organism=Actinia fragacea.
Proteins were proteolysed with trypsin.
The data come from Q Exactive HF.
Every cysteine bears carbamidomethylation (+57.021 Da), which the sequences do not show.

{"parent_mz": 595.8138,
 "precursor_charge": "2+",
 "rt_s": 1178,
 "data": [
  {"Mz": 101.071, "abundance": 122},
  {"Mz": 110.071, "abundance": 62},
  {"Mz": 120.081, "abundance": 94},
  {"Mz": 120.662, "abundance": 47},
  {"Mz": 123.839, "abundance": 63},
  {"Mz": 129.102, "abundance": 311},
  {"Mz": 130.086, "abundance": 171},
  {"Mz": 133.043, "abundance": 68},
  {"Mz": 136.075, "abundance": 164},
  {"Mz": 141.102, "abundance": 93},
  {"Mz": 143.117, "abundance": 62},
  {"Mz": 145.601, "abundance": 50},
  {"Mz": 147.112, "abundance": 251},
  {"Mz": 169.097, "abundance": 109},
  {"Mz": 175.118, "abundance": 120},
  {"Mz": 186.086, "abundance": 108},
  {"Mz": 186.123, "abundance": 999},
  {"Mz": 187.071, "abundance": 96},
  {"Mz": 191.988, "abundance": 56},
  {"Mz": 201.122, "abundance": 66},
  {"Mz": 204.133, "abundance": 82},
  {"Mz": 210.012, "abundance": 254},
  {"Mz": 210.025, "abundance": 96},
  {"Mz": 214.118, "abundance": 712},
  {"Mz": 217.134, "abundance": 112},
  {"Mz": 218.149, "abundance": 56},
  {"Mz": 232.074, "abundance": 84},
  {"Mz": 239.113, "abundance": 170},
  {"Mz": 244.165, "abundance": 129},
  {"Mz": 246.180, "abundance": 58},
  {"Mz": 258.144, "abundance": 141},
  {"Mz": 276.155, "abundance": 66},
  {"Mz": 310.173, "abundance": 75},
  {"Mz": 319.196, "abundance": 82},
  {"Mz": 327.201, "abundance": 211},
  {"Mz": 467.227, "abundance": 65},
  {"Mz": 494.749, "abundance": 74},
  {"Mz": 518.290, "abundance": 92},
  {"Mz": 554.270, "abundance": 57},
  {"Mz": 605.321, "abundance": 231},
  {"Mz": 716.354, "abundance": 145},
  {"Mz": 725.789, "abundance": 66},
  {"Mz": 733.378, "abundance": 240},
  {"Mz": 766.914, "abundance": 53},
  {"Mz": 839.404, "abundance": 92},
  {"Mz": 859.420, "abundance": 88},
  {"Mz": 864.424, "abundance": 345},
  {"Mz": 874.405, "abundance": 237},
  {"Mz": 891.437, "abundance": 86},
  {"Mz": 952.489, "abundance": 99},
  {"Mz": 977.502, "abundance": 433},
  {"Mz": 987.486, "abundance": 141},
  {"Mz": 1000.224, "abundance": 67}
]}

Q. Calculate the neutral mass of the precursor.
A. M = (m/z − 1.00728) × 2 = 1189.613 Da.

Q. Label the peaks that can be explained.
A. 186.12 a2, 214.12 b2, 977.50 y10, 864.42 y9, 129.10 y1-18, 147.11 y1, 733.38 y8, 605.32 y7, 327.20 b3, 130.09 y1-17, 716.35 y8-17, 101.07 immonium Q, 518.29 y6, 319.20 y3, 310.17 b3-17, 201.12 y2-17, 218.15 y2

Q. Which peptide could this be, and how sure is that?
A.
1) NVIMQSGAATAK, 0.99